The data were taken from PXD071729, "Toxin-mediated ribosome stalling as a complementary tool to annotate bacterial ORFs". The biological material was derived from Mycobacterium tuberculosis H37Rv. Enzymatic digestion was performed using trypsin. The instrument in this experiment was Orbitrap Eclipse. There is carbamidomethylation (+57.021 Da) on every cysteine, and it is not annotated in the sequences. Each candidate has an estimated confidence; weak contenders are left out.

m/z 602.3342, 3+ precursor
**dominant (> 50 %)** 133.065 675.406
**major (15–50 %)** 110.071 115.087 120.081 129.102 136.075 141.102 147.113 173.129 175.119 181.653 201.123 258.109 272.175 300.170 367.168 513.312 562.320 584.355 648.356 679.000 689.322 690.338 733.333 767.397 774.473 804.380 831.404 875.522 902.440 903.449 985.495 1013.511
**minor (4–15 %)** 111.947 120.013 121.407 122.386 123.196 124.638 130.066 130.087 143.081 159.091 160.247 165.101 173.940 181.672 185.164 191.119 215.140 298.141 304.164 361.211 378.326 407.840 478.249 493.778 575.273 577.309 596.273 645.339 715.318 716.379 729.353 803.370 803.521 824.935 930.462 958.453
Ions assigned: 675.406 is y(6); 831.404 is b(9); 562.320 is y(5); 875.522 is y(8); 129.102 is y(1)-H2O; 774.473 is y(7); 1013.511 is b(11)-H2O; 141.102 is b(3)-H2O^2; 147.113 is y(1); 645.339 is b(7); 716.379 is b(8); 130.087 is y(1)-NH3
Likeliest peptide: KLGAAM[+15.9949]GADVTVLSQSLK
Estimated probability: 0.90
Modified residues: oxidation on M6; Mass error: +2.4 ppm; Intensity explained: 24%; Bond coverage: 8 of 17; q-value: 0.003; Protein's organism: Mycobacterium tuberculosis; Termini: one end was not made by the enzyme